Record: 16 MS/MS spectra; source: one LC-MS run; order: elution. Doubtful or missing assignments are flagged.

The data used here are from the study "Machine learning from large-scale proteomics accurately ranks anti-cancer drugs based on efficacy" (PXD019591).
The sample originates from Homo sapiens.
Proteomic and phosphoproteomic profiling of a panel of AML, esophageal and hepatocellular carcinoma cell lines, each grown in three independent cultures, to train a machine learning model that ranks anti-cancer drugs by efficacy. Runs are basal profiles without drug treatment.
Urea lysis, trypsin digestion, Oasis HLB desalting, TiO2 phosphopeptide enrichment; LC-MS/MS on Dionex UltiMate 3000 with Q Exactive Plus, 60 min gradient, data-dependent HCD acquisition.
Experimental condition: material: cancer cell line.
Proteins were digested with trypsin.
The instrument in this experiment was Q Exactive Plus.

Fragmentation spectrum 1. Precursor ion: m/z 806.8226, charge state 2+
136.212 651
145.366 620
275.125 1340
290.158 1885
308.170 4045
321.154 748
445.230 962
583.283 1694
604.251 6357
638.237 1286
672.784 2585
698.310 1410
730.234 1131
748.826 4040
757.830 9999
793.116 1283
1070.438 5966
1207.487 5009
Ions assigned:
- 583.28: y5
- 698.31: y6 +D
- 308.17: b3 +IGH
- 445.23: b4 +H
- 638.24: b12(2+)
- 321.15: y2-17
- 1070.44: y10-98
- 1207.49: y11-98
- 604.25: y11-98(2+)
- 672.78: y12-98(2+)
- 290.16: b3-18
- 757.83: parent-98(2+)
- 275.13: int HH
Match: IGHHS[Phospho]TSDDSSAYR
Probability: 45%
Runners-up: IGHHST[Phospho]SDDSSAYR (25%); IGHHSTS[Phospho]DDSSAYR (15%)
Protein match: 2-oxoisovalerate dehydrogenase subunit alpha, mitochondrial (BCKDHA, P12694)

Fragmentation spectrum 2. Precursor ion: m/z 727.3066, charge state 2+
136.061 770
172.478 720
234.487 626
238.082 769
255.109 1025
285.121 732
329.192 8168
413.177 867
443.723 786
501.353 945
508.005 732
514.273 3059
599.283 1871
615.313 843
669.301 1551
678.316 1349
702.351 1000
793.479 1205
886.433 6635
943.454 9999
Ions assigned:
- 329.19: y3 +PGR
- 514.27: y5 +GQ
- 615.31: y6 +T
- 702.35: y7 +S
- 886.43: y9 +PS
- 443.72: y9(2+)
- 943.45: y10 +G
- 599.28: y13-98(2+)
- 285.12: b4-98
- 413.18: b5-98
- 678.32: parent-98(2+)
Match: TGS[Phospho]GQGPSSTGQPGR
Probability: 90%
Runners-up: T[Phospho]GSGQGPSSTGQPGR (10%)
Elemental formula: C53H89N20O26P; Protein match: Protein AHNAK2 (AHNAK2, Q8IVF2)

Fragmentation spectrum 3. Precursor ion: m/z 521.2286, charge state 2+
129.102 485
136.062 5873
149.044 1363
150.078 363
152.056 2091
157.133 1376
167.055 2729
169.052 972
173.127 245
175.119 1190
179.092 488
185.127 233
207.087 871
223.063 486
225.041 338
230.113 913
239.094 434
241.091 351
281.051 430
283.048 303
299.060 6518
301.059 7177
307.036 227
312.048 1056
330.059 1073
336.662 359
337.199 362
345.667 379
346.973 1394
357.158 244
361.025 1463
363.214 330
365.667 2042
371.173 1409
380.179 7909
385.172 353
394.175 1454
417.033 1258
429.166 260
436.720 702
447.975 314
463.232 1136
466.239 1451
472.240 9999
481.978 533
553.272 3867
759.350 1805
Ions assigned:
- 175.12: y1 +R
- 466.24: y4 +GSF
- 553.27: y5 +S
- 345.67: y6(2+) +H
- 429.17: y7(2+) +S[Phospho]
- 185.13: b2 +AI
- 336.66: y6-18(2+)
- 759.35: y7-98
- 380.18: y7-98(2+)
- 436.72: y8-98(2+)
- 157.13: a2
- 472.24: parent-98(2+)
Match: AIS[Phospho]HSGSFR
Probability: 99%
Runners-up: -
Elemental formula: C41H65N14O16P; Protein match: Neuron navigator 3 (NAV3, Q8IVL0)

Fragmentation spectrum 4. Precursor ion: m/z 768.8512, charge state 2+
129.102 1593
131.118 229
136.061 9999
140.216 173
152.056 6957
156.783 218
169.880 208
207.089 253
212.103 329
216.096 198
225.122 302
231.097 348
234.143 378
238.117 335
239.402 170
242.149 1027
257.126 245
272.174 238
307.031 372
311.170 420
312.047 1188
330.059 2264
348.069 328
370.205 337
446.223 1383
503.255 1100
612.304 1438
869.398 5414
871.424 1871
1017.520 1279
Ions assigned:
- 234.14: y2 +SK
- 446.22: y4 +PD
- 242.15: b2 +LQ
- 370.21: b3 +Q
- 129.10: y1-18
- 869.40: y9-98
- 225.12: b2-17
Match: LQQTVPADAS[Phospho]PDSK
Probability: 90%
Runners-up: -
Elemental formula: C61H102N17O27P; Protein match: E3 ubiquitin-protein ligase Topors (TOPORS, Q9NS56)

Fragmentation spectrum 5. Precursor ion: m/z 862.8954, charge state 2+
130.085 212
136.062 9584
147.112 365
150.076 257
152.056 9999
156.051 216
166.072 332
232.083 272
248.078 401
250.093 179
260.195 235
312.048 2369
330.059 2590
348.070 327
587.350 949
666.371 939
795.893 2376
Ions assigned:
- 147.11: y1 +K
- 260.20: y2 +L
- 587.35: y5 +AQQ
- 130.09: y1-17
Match: QDTSSS[Phospho]TTHLAQQLK
Probability: 10%
Runners-up: QDTSSSTT[Phospho]HLAQQLK (10%); QDTS[Phospho]SSTTHLAQQLK (10%); QDTSS[Phospho]STTHLAQQLK (10%)

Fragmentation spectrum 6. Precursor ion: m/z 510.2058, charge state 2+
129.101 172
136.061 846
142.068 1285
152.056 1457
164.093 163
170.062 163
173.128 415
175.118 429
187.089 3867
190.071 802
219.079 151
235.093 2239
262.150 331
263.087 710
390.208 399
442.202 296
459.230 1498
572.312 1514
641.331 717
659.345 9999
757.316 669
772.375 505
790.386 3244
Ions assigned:
- 175.12: y1 +R
- 262.15: y2 +S
- 390.21: y3 +Q
- 757.32: y6 +SLS[Phospho]
- 263.09: b2 +MM
- 459.23: y4-98
- 572.31: y5-98
- 659.35: y6-98
- 790.39: y7-98
- 235.09: a2
- 219.08: int MS
Match: MMSLS[Phospho]QSR
Probability: 99%
Runners-up: -
Elemental formula: C36H67N12O16PS2; Protein match: Receptor-interacting serine/threonine-protein kinase 2 (RIPK2, O43353)

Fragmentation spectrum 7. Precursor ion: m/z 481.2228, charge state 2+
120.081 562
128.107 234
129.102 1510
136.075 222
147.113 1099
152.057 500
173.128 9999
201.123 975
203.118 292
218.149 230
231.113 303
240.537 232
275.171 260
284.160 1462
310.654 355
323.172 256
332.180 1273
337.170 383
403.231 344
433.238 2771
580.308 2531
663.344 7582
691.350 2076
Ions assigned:
- 147.11: y1 +K
- 218.15: y2 +A
- 275.17: y3 +G
- 433.24: y5 +TG
- 580.31: y6 +F
- 201.12: b2 +SL
- 129.10: y1-18
- 663.34: y7-98
- 284.16: b3-98
- 173.13: a2
- 120.08: imm. F
Match: SLT[Phospho]FTGGAK
Probability: 99%
Runners-up: -
Elemental formula: C39H65N10O16P; Protein match: Ras association domain-containing protein 8 (RASSF8, Q8NHQ8)

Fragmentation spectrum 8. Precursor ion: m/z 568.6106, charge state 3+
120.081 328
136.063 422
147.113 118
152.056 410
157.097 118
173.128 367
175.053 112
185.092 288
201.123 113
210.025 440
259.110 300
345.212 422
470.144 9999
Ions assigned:
- 147.11: y1 +K
- 345.21: y3 +PT
- 185.09: b2 +SP
- 157.10: a2
- 120.08: imm. F
Match: SPS[Phospho]PLSGHVAQAFPTK
Probability: 45%
Runners-up: SPSPLS[Phospho]GHVAQAFPTK (10%); S[Phospho]PSPLSGHVAQAFPTK (5%)

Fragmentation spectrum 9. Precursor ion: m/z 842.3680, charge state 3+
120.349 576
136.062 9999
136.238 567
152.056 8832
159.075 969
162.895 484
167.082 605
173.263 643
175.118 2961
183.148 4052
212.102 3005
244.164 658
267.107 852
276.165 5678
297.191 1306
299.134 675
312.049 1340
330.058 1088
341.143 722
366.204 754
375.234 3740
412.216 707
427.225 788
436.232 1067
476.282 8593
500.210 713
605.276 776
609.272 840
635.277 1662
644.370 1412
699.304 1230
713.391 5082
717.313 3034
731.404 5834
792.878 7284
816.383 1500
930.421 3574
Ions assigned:
- 175.12: y1 +R
- 276.17: y2 +T
- 375.23: y3 +V
- 476.28: y4 +T
- 159.08: b2 +AS
- 717.31: b9
- 816.38: b10 +V
- 930.42: b12 +GG
- 644.37: y6-98
- 731.40: y7-98
- 366.20: y7-98(2+)
- 212.10: b3-18
- 299.13: b4-18
- 500.21: b7-18
- 699.30: b9-18
Match: ASASGSGAQVGGPISSGS[Phospho]SASS[Phospho]VTVTR
Probability: 25%
Runners-up: ASASGSGAQVGGPISS[Phospho]GSSASS[Phospho]VTVTR (20%); ASASGSGAQVGGPIS[Phospho]SGSSASS[Phospho]VTVTR (20%); ASASGSGAQVGGPISSGSS[Phospho]ASS[Phospho]VTVTR (20%)
Protein match: Prelamin-A/C (LMNA, P02545)

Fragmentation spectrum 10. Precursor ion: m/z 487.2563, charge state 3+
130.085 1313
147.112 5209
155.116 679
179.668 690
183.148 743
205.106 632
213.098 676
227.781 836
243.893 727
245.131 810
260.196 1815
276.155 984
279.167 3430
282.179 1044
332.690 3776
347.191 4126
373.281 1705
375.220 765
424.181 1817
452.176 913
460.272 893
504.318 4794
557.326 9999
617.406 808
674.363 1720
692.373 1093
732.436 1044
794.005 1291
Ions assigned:
- 147.11: y1 +K
- 276.16: y2 +E
- 347.19: y3 +A
- 460.27: y4 +L
- 557.33: y5 +P
- 279.17: y5(2+)
- 130.09: y1-17
- 692.37: b7-98
- 282.18: int PLA
Match: S[Phospho]LTAHSLLPLAEK
Probability: 55%
Runners-up: SLTAHS[Phospho]LLPLAEK (25%); SLT[Phospho]AHSLLPLAEK (15%)
Protein match: Ras GTPase-activating-like protein IQGAP3 (IQGAP3, Q86VI3)

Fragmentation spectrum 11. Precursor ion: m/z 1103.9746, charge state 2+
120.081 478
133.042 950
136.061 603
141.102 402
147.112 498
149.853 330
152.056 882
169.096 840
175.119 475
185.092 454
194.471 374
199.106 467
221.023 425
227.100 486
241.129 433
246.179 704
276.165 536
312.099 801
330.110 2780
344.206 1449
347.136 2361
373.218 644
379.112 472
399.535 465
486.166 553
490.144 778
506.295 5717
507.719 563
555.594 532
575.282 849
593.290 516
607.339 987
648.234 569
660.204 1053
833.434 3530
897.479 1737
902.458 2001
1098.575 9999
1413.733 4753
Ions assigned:
- 147.11: y1 +K
- 246.18: y2 +V
- 506.30: y4 +PY
- 607.34: y5 +T
- 833.43: y7 +PE
- 902.46: y8-98
- 1098.58: y10-98
- 1413.73: y13-98
- 330.11: b3-18
- 490.14: b4-18
- 141.10: int PA-28
- 169.10: int PA
- 199.11: int TP
- 227.10: int PE
- 120.08: imm. F
- 133.04: imm. C(cam)
Match: ESMC[Carbamidomethyl]STPAFPVS[Phospho]PETPYVK
Probability: 90%
Runners-up: -
Elemental formula: C94H144N21O34PS2; Protein match: Tensin-3 (TNS3, Q68CZ2)

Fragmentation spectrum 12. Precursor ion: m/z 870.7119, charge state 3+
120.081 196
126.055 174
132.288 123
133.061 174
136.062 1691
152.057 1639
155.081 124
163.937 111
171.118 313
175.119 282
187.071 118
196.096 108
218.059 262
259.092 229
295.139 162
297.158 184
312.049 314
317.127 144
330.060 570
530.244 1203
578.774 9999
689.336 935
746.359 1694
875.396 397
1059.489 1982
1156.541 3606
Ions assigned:
- 175.12: y1 +R
- 689.34: y6
- 746.36: y7 +G
- 875.40: y8 +E
- 1059.49: y10 +PS
- 530.24: y10(2+)
- 1156.54: y11 +P
- 578.77: y11(2+)
- 218.06: b2 +GC[Carbamidomethyl]
- 317.13: b3 +V
- 155.08: int GP
- 187.07: int EG
- 259.09: int EE
Match: GC[Carbamidomethyl]VS[Phospho]VDNLTGLEEPPSEGPGSC[Carbamidomethyl]LR
Probability: 65%
Runners-up: GC[Carbamidomethyl]VSVDNLT[Phospho]GLEEPPSEGPGSC[Carbamidomethyl]LR (25%)
Protein match: NUAK family SNF1-like kinase 2 (NUAK2, Q9H093)

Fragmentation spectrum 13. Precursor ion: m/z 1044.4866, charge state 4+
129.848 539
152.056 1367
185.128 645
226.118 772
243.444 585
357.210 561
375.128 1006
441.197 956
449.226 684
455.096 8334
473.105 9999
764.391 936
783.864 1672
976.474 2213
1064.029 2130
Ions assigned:
- 764.39: y6
- 976.47: y8 +PD
- 783.86: y13(2+)
- 185.13: b2 +LA
- 1064.03: y20-98(2+)
- 441.20: int PVED
Match: LAEAPS[Phospho]PAPTPSPTPVEDLGPQTSTSPGRLS[Phospho]PDFAEELR
Probability: 20%
Runners-up: LAEAPSPAPTPS[Phospho]PTPVEDLGPQTSTSPGRLS[Phospho]PDFAEELR (15%); LAEAPSPAPT[Phospho]PSPTPVEDLGPQTSTSPGRLS[Phospho]PDFAEELR (10%); LAEAPSPAPTPSPT[Phospho]PVEDLGPQTSTSPGRLS[Phospho]PDFAEELR (10%)

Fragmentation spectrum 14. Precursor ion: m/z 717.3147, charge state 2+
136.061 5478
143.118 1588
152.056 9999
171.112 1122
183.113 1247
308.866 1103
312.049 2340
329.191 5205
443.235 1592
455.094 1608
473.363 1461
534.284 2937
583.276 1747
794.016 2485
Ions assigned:
- 329.19: y3 +PGR
- 171.11: b2 +AV
- 443.24: y9-98(2+)
- 583.28: y11-98(2+)
- 143.12: a2
Match: AVLS[Phospho]PGSVFS[Phospho]PGR
Probability: 70%
Runners-up: AVLS[Phospho]PGS[Phospho]VFSPGR (15%)
Protein match: Inositol-trisphosphate 3-kinase B (ITPKB, P27987)

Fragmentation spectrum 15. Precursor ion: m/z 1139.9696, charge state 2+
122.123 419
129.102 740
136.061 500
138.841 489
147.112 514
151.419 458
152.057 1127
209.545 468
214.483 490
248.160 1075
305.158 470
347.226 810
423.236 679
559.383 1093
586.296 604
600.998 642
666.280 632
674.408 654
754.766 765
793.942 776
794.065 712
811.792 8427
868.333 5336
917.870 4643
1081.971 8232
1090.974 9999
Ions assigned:
- 147.11: y1 +K
- 248.16: y2 +T
- 347.23: y3 +V
- 559.38: y5 +LV
- 674.41: y6 +D
- 129.10: y1-18
- 1090.97: parent-98(2+)
Match: S[Phospho]GEDEQQEQT[Phospho]IAEDLVVTK
Probability: 90%
Runners-up: -
Elemental formula: C87H145N23O44P2; Protein match: Proliferation-associated protein 2G4 (PA2G4, Q9UQ80)

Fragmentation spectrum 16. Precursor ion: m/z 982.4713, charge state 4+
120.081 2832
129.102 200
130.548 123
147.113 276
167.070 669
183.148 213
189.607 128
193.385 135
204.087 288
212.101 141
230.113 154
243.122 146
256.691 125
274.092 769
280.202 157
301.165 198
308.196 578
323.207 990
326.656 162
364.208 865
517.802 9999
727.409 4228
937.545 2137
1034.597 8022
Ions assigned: -
Match: unknown